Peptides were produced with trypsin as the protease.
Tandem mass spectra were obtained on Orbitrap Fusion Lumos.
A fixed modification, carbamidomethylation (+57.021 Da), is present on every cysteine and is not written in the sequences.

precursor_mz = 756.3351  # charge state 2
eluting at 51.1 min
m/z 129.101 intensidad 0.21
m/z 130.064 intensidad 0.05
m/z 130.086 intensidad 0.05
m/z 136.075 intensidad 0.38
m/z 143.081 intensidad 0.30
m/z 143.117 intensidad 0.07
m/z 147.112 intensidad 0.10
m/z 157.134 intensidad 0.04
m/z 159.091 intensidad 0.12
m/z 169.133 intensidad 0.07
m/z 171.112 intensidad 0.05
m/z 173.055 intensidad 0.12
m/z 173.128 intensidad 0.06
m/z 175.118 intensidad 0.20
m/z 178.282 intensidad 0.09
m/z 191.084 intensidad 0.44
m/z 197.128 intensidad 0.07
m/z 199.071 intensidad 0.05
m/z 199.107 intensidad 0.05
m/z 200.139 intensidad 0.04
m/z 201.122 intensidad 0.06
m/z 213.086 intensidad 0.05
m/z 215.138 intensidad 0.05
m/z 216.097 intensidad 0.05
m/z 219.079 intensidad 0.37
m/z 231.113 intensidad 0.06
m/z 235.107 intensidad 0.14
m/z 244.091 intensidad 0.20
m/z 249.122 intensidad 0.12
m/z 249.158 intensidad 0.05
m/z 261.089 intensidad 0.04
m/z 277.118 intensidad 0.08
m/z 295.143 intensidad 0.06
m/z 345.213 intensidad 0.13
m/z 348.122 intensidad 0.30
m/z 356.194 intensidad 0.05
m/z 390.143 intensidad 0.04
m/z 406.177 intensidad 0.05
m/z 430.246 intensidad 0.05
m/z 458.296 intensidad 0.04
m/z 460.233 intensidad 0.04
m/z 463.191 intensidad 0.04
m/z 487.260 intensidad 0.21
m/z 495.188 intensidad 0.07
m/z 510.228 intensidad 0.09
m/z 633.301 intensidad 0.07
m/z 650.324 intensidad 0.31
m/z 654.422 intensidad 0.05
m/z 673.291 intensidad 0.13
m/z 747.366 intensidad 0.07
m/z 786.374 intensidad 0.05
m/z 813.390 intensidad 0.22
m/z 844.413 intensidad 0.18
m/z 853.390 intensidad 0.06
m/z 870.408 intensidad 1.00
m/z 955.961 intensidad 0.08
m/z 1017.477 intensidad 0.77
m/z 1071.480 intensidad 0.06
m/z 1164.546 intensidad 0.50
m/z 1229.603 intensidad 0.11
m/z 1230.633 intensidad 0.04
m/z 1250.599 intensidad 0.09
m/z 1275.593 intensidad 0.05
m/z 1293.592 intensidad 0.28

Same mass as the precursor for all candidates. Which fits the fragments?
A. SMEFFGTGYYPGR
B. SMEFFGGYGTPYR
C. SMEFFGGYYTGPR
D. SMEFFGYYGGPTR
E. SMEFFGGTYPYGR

D, which is SMEFFGYYGGPTR. Matched ions (b and y): 9 for A, 9 for B, 10 for C, 12 for D and 9 for E.

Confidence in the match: 0.99
Peak identities: 870.408 is y8 | 1017.477 is y9 | 1164.546 is y10 | 191.084 is a2 | 136.075 is imm(Y) | 219.079 is b2 | 650.324 is y6 | 348.122 is b3 | 1293.592 is y11 | 813.390 is y7 | 487.260 is y5 | 175.118 is y1 | 249.122 is internal EF-CO | 277.118 is internal EF | 633.301 is y6-NH3 | 495.188 is b4 | 295.143 is internal FF | 853.390 is y8-NH3 | 430.246 is y4 | 1275.593 is y11-H2O | 171.112 is internal PT-CO | 356.194 is y3-NH3 | 199.107 is internal PT | 261.089 is internal ME